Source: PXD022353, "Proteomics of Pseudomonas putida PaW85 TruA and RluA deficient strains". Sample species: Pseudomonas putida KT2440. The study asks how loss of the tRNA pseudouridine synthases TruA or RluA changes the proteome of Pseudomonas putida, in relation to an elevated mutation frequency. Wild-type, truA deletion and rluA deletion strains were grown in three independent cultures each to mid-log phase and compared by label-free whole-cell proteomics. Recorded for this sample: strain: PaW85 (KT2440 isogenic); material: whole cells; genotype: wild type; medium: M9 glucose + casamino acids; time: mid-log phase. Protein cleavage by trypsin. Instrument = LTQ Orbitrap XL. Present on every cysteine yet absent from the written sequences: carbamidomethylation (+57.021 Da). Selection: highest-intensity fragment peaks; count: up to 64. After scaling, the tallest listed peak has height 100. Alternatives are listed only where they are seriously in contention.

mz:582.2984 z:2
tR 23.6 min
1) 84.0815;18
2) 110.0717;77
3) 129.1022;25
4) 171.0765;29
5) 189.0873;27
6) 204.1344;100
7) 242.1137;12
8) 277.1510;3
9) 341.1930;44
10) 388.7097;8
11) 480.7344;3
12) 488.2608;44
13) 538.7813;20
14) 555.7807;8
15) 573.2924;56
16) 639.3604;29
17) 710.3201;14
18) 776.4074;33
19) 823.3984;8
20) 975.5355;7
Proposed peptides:
1) STAQHNALHGK | 0.99
Modifications: none; Molecular formula: C48H78N18O16; Calculated mass: 1162.5843 Da; Precursor error: -1.8 ppm; Bonds covered: 7 of 10; Source protein: DUF2132 domain-containing protein (PP_1447, Q88MX1); Location: 11-21; Taxon: Pseudomonas putida; Precursor neutral mass: 1162.582 Da; Residues the ladder does not order: A3-Q4, N6-A7, G10-K11
Fragment ions:
ion	m/z
imm. K-NH3	84.0815
imm. H	110.0717
y1-H2O	129.1022
b2-H2O	171.0765
b2	189.0873
y2	204.1344
b3-H2O	242.1137
y3	341.1930
y7²⁺	388.7097
b9²⁺	480.7344
y9²⁺	488.2608
y10²⁺	538.7813
p-H2O²⁺	573.2924
y6	639.3604
b7	710.3201
y7	776.4074
b8	823.3984